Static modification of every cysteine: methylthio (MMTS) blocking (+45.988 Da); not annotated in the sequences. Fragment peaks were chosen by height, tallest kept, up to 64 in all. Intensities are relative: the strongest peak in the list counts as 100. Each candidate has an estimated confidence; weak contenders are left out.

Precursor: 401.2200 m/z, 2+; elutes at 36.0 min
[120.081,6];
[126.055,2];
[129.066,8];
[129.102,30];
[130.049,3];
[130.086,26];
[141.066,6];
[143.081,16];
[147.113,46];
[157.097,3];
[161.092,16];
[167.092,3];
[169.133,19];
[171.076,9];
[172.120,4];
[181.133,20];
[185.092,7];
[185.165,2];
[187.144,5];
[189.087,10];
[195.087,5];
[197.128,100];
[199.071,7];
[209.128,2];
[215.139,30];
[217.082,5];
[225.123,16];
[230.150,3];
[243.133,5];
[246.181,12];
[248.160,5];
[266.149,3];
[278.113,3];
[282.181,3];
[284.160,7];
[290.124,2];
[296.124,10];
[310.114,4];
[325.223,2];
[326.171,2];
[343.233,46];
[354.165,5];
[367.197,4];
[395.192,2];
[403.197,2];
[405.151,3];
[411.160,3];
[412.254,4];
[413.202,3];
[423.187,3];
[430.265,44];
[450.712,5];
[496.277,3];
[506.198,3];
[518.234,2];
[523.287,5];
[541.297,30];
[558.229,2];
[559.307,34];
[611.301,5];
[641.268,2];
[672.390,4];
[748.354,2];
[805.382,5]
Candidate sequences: {"ELESPVK": "99%"}
Modifications: none
Elemental formula: C35H60N8O13
Precursor error: -3.2 ppm
Matched intensity: 72%
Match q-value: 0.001
Source protein: Aldehyde dehydrogenase domain-containing protein (AXG93_3825s1230, A0A176W9A7)
Location: 60-66
Organism: Marchantia polymorpha
Measured neutral mass: 800.425 Da
Stretches of unproven order: none
Fragment annotation: internal-PV at 197.128 | y(1) at 147.113 | y(3) at 343.233 | y(4) at 430.265 | y(5) at 559.307 | y(1)-H2O at 129.102 | y(5)-H2O at 541.297 | a(2) at 215.139 | y(1)-NH3 at 130.086 | internal-PV-CO at 169.133 | b(2)-H2O at 225.123 | y(2) at 246.181 | internal-ES-CO at 189.087 | internal-SPV at 284.160 | internal-ES-H2O at 199.071 | internal-SP at 185.092 | b(3)-H2O at 354.165 | b(2) at 243.133 | internal-ES at 217.082 | y(6) at 672.390 | y(4)-H2O at 412.254 | internal-SP-CO at 157.097 | internal-ESPV at 413.202 | internal-SPV-H2O at 266.149 | y(3)-H2O at 325.223

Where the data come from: The sample was sourced from Marchantia polymorpha. The protein sample was treated with trypsin for digestion. Instrument: Orbitrap Exploris 480, HCD.